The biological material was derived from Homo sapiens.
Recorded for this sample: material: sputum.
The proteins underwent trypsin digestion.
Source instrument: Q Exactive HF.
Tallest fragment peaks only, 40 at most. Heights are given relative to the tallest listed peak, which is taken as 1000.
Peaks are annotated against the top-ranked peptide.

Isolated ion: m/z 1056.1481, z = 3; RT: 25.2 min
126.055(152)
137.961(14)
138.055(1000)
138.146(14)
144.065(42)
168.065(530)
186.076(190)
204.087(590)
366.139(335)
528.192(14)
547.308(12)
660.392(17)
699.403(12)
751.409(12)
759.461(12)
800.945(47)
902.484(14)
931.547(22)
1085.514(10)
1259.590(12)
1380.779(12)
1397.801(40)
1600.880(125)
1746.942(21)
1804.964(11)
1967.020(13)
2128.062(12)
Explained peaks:
138.06  HexNAc fragment oxonium
204.09  HexNAc oxonium
168.07  HexNAc-2H2O oxonium
366.14  HexHexNAc oxonium
186.08  HexNAc-H2O oxonium
1600.88  Y1+
800.95  Y1++
144.07  HexNAc fragment oxonium
1397.80  Y0+
931.55  y9+
1746.94  Y1+Fuc+
660.39  y6+
902.48  Y2++
528.19  Hex2HexNAc oxonium
699.40  Y0++
2128.06  Y4+
759.46  y7+
547.31  y5+
Plausible peptides:
1) VPGN[+1768.6395]VTAVLGETLK (probable, 90%)
Modifications: an N-glycan of composition HexNAc4Hex5Fuc1 on N4 | Monoisotopic mass: 3165.4321 Da | Precursor mass error: -3.0 ppm | Cleavages seen: 4 of 13 | Protein: Polymeric immunoglobulin receptor (PIGR, P01833) | Protein positions: 466-479 | Species: Homo sapiens | Precursor neutral mass: 3165.422 Da